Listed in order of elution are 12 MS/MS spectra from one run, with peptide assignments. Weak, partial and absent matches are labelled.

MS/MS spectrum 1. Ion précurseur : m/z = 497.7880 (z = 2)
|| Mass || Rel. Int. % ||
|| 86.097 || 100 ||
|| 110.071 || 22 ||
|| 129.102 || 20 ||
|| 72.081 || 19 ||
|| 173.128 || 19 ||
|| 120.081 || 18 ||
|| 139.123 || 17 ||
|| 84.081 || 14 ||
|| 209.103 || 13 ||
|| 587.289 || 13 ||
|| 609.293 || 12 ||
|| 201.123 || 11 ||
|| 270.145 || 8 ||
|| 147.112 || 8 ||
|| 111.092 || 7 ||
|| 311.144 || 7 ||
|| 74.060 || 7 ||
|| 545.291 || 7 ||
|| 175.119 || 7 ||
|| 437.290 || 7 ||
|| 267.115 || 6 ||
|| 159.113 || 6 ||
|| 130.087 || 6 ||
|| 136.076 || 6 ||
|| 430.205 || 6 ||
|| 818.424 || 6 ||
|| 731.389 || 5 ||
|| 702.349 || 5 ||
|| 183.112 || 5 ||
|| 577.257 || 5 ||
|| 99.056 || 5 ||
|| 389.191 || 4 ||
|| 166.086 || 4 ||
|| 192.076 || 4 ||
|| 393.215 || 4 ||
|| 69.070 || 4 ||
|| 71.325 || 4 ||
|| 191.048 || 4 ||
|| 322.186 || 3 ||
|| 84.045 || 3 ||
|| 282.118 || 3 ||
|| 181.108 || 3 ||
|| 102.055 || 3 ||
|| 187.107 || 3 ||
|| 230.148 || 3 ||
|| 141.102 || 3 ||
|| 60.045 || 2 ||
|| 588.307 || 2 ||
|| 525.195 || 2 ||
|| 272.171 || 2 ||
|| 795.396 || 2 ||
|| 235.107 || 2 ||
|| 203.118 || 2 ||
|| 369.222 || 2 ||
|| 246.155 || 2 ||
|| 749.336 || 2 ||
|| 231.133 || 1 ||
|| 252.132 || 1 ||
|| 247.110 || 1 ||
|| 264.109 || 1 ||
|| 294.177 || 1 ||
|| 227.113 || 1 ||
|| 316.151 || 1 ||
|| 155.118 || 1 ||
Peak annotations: no ion series assigned
Candidates: not identified

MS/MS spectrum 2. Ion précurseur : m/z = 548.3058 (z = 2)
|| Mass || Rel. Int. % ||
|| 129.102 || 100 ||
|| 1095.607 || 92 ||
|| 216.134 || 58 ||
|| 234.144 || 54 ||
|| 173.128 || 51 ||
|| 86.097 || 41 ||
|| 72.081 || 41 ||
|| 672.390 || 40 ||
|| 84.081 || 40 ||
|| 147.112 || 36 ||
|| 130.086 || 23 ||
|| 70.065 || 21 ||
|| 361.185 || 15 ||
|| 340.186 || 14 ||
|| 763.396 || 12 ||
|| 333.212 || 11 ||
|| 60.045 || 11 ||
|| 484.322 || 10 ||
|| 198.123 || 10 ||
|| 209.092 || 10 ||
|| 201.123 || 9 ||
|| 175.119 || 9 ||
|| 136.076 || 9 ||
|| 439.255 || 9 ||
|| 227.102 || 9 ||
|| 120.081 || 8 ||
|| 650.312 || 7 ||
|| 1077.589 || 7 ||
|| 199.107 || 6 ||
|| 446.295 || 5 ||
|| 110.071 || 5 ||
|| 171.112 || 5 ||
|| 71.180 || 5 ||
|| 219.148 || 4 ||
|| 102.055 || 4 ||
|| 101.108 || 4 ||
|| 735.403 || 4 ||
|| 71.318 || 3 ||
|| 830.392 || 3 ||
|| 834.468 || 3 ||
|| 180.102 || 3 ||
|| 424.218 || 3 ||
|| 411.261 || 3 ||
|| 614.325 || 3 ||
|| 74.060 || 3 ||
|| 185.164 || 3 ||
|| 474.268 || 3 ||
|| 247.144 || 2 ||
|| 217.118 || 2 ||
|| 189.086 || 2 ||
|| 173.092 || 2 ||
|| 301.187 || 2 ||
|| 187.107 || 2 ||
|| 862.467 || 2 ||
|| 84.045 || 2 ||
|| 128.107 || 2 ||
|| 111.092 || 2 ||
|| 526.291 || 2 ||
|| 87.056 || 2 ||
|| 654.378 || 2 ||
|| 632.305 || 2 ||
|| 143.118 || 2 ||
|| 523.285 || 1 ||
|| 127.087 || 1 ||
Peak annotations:
  147.112 y1
  234.144 y2
  333.212 y3
  446.295 y4
  672.390 y6
  209.092 b2
  424.218 b4
  650.312 b6
  763.396 b7
  862.467 b8
  129.102 y1-H2O
  130.086 y1-NH3
  216.134 y2-H2O
  217.118 y2-NH3
  654.378 y6-H2O
  632.305 b6-H2O
  84.045 a1
  735.403 a7
  834.468 a8
  1095.607 prec
  187.107 VS internal
  199.107 PE-CO internal
  227.102 PE internal
  340.186 PEI internal
  439.255 PEIV internal
  60.045 imm. S
  70.065 imm. P
  72.081 imm. V
  84.081 imm. K-NH3
  86.097 imm. L/I
  101.108 imm. K
  102.055 imm. E
Candidates:
1) (pyro)-QPSKPEIVSK (very strong)

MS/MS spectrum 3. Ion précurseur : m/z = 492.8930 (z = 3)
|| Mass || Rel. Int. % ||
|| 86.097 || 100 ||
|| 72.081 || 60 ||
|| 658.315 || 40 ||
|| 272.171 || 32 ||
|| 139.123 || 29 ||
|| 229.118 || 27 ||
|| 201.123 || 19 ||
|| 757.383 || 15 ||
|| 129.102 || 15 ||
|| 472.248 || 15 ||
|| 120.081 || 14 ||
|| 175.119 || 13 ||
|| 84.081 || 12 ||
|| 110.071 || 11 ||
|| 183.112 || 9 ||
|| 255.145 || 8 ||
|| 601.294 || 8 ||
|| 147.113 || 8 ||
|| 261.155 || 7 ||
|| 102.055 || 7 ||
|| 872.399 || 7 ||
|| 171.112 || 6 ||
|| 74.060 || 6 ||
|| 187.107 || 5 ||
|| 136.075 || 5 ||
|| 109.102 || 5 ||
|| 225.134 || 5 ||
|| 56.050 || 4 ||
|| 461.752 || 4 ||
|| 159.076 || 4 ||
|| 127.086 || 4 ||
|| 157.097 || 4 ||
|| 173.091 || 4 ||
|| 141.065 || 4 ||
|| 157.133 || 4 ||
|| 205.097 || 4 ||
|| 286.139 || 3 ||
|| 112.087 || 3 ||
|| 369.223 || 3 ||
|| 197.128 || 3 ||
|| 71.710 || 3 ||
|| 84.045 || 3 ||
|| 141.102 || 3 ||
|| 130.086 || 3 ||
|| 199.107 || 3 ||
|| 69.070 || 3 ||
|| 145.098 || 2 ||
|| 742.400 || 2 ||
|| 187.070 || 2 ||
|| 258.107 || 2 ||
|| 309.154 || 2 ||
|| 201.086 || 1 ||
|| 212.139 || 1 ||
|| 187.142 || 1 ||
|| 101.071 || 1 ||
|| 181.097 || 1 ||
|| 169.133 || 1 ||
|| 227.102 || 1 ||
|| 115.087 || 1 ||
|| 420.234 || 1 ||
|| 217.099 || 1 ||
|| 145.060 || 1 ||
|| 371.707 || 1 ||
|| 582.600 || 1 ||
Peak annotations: no ion series assigned
Candidates: unidentified

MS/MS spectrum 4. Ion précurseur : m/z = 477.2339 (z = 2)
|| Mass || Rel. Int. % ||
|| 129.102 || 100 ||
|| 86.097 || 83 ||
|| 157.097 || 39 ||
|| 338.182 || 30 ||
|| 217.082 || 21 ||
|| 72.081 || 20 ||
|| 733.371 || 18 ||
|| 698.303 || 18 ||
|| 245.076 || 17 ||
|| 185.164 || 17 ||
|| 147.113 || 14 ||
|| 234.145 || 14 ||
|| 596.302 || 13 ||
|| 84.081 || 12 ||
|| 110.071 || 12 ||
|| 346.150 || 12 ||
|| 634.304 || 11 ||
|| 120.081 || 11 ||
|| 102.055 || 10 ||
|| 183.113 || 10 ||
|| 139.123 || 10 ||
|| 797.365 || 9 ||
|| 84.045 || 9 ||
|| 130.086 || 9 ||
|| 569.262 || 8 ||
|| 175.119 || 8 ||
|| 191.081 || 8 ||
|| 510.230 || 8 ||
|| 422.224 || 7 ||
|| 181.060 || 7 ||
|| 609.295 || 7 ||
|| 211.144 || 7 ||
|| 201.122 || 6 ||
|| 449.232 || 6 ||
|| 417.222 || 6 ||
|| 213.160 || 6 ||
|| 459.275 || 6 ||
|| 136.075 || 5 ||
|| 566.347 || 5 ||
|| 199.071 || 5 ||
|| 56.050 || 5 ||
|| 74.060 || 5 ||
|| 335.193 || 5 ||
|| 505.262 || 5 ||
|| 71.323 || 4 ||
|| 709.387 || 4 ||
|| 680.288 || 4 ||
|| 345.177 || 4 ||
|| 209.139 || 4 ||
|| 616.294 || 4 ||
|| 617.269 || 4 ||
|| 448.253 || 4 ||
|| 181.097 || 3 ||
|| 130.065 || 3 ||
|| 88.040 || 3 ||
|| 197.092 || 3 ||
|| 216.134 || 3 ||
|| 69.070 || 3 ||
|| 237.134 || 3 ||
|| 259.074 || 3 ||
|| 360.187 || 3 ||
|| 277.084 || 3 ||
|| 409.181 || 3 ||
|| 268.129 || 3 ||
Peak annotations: no ion series assigned
Candidates: none found

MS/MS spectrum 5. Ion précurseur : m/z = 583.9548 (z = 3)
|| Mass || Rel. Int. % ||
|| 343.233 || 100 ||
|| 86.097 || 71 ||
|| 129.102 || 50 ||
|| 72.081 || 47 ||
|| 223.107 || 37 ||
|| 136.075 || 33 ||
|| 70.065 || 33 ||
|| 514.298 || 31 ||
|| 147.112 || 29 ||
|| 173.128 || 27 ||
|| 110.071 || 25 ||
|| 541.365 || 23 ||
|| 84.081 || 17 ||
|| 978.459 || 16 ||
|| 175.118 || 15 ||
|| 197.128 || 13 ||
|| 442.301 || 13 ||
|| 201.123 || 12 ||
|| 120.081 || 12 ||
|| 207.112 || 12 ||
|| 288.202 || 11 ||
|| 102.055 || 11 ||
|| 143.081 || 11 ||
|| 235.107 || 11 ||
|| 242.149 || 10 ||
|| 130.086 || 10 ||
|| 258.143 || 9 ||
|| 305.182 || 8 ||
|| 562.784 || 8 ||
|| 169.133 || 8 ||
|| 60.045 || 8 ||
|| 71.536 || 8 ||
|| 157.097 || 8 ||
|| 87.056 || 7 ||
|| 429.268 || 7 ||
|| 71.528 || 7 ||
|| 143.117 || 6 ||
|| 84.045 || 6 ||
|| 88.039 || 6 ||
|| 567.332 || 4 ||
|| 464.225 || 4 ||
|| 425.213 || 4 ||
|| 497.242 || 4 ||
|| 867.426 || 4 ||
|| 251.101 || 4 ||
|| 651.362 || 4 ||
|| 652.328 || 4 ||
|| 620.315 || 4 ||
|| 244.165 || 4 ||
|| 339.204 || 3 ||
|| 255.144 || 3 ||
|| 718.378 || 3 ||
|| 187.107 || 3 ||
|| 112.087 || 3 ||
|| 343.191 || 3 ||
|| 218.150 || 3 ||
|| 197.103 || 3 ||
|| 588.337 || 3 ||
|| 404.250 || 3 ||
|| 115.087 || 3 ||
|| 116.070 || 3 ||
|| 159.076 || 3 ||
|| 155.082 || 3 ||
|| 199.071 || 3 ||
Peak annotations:
  147.112 y1
  652.328 y6
  251.101 b2
  464.225 b4
  129.102 y1-H2O
  130.086 y1-NH3
  588.337 y6-CH4SO
  978.459 y9-NH3
  60.045 a1
  223.107 a2
  70.065 imm. P
  72.081 imm. V
  84.045 imm. E-H2O
  84.081 imm. K-NH3
  86.097 imm. L/I
  88.039 imm. D
  102.055 imm. E
  112.087 imm. R-NH3
  136.075 imm. Y
Candidates:
1) SYGRPPPDVEGM(ox)TSLK (strong)

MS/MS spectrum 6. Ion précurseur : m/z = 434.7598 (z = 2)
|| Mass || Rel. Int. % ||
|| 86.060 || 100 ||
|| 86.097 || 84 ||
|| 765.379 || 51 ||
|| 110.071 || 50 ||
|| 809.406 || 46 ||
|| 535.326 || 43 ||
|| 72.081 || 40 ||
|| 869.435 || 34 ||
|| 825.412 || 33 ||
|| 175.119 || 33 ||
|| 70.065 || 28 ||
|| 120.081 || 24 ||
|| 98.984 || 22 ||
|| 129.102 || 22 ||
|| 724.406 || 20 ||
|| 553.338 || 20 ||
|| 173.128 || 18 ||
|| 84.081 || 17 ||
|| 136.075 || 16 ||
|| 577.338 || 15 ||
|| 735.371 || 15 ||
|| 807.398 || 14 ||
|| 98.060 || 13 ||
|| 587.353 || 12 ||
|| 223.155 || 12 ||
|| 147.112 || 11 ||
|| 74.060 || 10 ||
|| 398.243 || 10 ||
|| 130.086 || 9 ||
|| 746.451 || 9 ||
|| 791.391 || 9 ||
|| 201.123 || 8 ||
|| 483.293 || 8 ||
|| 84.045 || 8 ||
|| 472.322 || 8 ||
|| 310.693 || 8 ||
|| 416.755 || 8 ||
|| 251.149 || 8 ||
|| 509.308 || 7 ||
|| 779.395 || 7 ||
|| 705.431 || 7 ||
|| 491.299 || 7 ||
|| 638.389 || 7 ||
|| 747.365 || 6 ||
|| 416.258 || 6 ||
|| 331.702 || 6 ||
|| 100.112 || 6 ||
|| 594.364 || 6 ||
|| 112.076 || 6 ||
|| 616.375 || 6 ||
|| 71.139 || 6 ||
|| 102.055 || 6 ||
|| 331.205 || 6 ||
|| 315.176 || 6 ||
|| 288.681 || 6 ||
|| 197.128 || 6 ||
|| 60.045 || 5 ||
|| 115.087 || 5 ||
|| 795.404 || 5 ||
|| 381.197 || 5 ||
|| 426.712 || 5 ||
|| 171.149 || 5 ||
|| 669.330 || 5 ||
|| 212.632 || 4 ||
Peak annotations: no ion series assigned
Candidates: not identified

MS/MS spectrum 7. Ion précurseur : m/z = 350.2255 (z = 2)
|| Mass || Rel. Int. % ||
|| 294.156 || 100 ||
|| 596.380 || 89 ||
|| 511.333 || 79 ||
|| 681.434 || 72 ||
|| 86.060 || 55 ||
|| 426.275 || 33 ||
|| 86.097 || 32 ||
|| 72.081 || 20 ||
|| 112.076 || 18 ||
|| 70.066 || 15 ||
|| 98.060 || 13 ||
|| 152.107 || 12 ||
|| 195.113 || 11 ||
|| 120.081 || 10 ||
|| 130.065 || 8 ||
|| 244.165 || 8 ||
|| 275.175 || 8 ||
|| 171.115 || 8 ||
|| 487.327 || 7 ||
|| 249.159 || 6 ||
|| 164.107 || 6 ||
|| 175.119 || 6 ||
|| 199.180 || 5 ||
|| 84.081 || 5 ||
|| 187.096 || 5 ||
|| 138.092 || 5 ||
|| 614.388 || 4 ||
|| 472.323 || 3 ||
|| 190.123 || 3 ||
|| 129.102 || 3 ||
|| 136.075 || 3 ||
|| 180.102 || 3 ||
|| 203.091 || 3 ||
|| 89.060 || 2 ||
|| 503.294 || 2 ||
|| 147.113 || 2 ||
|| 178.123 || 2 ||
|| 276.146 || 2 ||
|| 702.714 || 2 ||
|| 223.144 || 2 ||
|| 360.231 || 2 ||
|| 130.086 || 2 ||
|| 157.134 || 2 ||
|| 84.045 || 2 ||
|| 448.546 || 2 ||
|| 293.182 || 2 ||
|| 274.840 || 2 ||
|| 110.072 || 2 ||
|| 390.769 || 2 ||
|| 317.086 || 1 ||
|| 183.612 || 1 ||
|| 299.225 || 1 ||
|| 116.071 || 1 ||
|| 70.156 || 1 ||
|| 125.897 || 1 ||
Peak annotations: no ion series assigned
Candidates: unassigned

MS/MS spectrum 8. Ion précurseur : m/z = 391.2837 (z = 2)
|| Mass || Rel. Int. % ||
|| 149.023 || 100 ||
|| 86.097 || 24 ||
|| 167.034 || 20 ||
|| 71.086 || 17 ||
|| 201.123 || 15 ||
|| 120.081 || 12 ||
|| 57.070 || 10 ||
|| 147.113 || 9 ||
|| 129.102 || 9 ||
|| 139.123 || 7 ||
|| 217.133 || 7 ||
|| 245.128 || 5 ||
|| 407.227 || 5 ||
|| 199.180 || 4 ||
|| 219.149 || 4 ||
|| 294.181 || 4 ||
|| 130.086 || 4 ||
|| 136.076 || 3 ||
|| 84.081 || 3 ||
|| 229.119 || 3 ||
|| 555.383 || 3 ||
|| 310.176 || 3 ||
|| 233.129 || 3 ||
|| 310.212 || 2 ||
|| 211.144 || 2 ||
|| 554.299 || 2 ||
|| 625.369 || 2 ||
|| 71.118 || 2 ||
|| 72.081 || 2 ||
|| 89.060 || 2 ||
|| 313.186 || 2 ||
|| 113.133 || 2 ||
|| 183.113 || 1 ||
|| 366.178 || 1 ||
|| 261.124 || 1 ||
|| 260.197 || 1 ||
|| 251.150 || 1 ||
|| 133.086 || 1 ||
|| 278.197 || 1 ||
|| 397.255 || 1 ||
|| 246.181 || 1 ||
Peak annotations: no ion series assigned
Candidates: none found

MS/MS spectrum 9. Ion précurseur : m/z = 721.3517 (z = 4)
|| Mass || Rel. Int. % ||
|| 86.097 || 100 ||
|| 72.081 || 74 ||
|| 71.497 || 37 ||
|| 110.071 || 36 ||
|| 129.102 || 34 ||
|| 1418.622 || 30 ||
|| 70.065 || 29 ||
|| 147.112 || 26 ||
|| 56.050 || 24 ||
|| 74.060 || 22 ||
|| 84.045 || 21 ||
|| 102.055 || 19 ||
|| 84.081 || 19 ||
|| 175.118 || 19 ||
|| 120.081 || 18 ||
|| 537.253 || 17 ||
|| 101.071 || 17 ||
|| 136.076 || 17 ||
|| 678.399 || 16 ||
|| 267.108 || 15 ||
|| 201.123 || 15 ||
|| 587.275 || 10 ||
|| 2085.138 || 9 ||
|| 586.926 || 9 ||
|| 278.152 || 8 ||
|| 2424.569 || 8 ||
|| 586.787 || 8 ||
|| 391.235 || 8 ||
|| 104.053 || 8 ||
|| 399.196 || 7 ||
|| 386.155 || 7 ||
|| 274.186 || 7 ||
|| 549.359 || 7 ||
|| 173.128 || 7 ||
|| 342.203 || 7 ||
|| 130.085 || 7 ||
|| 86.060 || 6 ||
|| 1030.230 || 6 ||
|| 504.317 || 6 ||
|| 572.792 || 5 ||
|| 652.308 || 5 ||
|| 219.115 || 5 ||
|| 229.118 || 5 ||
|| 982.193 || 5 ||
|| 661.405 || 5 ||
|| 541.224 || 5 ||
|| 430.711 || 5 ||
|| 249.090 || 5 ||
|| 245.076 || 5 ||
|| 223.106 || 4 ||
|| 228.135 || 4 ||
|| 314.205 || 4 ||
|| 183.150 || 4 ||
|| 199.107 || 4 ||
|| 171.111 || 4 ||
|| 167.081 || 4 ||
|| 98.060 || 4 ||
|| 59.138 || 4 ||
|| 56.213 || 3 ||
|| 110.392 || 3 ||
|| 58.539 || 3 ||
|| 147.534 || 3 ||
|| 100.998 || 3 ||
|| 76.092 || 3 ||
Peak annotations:
  147.112 y1
  74.060 y1^2
  278.152 y2
  391.235 y3
  504.317 y4
  267.108 b2
  541.224 b4
  537.253 b9^2
  586.787 b10^2
  652.308 b11^2
  1418.622 b12
  129.102 y1-H2O
  130.085 y1-NH3
  386.155 b3-H2O
  201.123 DI-CO internal
  228.135 QV internal
  229.118 DI internal
  245.076 DE internal
  249.090 TM(ox) internal
  342.203 DIL internal
  70.065 imm. P
  72.081 imm. V
  84.045 imm. E-H2O
  84.081 imm. K-NH3
  86.097 imm. L/I
  101.071 imm. Q
  102.055 imm. E
  104.053 imm. M
  110.071 imm. H
Candidates:
1) HEHHPLHGQVMDEQTM(ox)VQDILLMK (strong)

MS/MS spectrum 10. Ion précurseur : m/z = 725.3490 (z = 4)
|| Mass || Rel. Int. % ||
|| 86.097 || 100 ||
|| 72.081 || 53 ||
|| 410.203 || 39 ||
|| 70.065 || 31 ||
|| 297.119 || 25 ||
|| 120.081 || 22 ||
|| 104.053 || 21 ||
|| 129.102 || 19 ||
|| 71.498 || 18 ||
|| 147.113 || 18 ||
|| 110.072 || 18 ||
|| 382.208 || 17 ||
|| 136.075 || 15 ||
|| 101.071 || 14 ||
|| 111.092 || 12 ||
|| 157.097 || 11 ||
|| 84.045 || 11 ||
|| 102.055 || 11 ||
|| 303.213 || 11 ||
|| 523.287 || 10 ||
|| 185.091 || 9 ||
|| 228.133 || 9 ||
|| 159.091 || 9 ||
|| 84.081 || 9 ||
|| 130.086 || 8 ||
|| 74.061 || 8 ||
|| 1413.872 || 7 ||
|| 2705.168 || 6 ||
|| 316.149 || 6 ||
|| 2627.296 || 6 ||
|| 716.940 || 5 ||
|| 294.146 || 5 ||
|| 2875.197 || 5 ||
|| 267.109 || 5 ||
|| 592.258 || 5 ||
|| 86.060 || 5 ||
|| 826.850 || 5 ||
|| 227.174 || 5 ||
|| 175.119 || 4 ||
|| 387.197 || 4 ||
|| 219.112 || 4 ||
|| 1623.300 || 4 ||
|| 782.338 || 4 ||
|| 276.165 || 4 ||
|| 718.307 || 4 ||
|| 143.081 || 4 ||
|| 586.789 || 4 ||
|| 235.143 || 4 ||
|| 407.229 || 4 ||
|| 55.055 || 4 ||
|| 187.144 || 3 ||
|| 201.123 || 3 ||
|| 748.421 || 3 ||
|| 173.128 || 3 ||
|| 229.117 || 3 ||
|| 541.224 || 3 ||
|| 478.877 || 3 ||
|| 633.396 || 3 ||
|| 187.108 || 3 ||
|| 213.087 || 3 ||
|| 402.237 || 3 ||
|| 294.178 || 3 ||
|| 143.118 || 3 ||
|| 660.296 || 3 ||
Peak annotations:
  147.113 y1
  74.061 y1^2
  294.146 y2
  407.229 y3
  633.396 y5
  748.421 y6
  267.109 b2
  541.224 b4
  586.789 b10^2
  660.296 b11^2
  478.877 b12^3
  782.338 b13^2
  129.102 y1-H2O
  130.086 y1-NH3
  201.123 DI-CO internal
  227.174 IL internal
  228.133 QV internal
  229.117 DI internal
  70.065 imm. P
  72.081 imm. V
  84.045 imm. E-H2O
  84.081 imm. K-NH3
  86.097 imm. L/I
  101.071 imm. Q
  102.055 imm. E
  104.053 imm. M
  110.072 imm. H
Candidates:
1) HEHHPLHGQVM(ox)DEQTMVQDILLM(ox)K (strong)

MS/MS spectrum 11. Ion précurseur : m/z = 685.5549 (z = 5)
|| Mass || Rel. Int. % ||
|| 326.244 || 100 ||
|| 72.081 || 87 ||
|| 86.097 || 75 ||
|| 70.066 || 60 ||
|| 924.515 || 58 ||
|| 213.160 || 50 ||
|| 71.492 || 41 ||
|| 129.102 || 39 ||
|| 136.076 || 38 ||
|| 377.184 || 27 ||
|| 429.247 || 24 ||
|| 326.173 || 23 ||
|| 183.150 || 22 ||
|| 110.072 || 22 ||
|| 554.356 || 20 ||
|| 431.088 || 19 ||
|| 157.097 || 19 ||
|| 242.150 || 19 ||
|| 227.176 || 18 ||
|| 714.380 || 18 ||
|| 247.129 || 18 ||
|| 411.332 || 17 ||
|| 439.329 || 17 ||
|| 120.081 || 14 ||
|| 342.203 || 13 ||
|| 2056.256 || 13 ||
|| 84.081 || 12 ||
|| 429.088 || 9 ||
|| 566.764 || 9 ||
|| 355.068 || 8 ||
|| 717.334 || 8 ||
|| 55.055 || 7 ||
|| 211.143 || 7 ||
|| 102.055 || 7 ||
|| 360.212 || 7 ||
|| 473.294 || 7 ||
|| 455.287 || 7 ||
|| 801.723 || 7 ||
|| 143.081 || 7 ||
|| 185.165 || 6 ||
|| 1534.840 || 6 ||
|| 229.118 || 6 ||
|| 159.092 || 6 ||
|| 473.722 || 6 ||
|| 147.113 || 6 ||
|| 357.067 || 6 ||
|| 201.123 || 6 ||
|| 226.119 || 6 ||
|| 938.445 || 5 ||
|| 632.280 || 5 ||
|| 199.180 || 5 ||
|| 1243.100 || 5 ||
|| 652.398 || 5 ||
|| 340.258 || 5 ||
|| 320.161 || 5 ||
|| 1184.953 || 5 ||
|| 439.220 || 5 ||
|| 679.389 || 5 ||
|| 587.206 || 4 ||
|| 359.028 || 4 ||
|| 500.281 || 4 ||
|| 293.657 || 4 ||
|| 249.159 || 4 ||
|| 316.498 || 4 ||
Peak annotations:
  147.113 y1
  429.247 y4
  500.281 y5
  714.380 y7
  924.515 y9
  473.722 b8^2
  566.764 b9^2
  632.280 b10^2
  717.334 b12^2
  129.102 y1-H2O
  326.173 EVP internal
  70.066 imm. P
  72.081 imm. V
  84.081 imm. K-NH3
  86.097 imm. L/I
  102.055 imm. E
  110.072 imm. H
  159.092 imm. W
Candidates:
1) HSDNELLHWMVALDGKPLASGEVPLDVAPQGK (strong)

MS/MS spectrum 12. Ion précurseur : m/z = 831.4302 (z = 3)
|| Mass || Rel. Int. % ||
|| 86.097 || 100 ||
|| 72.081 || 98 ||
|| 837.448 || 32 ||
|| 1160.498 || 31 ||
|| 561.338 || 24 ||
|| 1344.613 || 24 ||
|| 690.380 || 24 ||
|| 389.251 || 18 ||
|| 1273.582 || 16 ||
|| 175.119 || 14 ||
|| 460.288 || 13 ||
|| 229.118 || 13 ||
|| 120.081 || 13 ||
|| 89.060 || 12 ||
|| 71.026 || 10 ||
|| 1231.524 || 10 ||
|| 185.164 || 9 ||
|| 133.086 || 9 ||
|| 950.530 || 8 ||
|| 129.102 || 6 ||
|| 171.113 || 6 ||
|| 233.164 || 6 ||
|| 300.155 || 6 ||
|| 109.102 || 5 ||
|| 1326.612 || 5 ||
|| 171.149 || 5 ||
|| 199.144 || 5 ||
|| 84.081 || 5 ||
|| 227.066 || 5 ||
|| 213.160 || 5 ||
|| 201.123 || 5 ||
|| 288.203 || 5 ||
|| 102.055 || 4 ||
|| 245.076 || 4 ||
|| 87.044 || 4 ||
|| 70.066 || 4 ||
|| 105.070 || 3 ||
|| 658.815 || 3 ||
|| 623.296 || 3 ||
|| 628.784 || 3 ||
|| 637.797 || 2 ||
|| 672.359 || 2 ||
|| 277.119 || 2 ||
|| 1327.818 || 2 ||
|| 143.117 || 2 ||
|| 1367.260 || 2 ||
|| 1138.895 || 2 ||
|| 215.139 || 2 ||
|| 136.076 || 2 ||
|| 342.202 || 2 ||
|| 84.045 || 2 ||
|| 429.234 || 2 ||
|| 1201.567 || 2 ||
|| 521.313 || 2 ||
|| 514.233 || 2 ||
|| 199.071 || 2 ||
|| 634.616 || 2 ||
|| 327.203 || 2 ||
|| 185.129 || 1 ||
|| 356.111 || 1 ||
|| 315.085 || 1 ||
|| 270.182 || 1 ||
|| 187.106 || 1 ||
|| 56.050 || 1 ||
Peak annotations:
  175.119 y1
  288.203 y2
  389.251 y3
  460.288 y4
  561.338 y5
  690.380 y6
  837.448 y7
  950.530 y8
  245.076 b2
  1160.498 b10
  1273.582 b11
  1344.613 b12
  227.066 b2-H2O
  356.111 b3-H2O
  514.233 b9-H2O^2
  628.784 b11-NH3^2
  1326.612 b12-H2O
  102.055 a1
  143.117 AV-CO internal
  171.113 AV internal
  171.149 VV-CO internal
  185.129 LA internal
  185.164 VL-CO internal
  199.144 VV internal
  201.123 TV internal
  213.160 VL internal
  215.139 TL internal
  229.118 LD internal
  270.182 AVV internal
  277.119 FE internal
  300.155 DLA internal
  342.202 LDL internal
  429.234 TVLD internal
  72.081 imm. V
  84.045 imm. E-H2O
  84.081 imm. K-NH3
  86.097 imm. L/I
  120.081 imm. F
Candidates:
1) EDEDDKTVLDLAVVLFETATLR (very strong)

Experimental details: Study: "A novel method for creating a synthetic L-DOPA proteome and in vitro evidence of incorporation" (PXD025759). The analysed material came from Homo sapiens. Experimental condition: strain: SH-SY5Y; material: cell lysate tryptic digest (pooled, untreated cells); treatment: tyrosinase conversion; dose: tyrosinase:peptide 2:1. The protein sample was treated with trypsin for digestion. Mass spectrometer used: Q Exactive.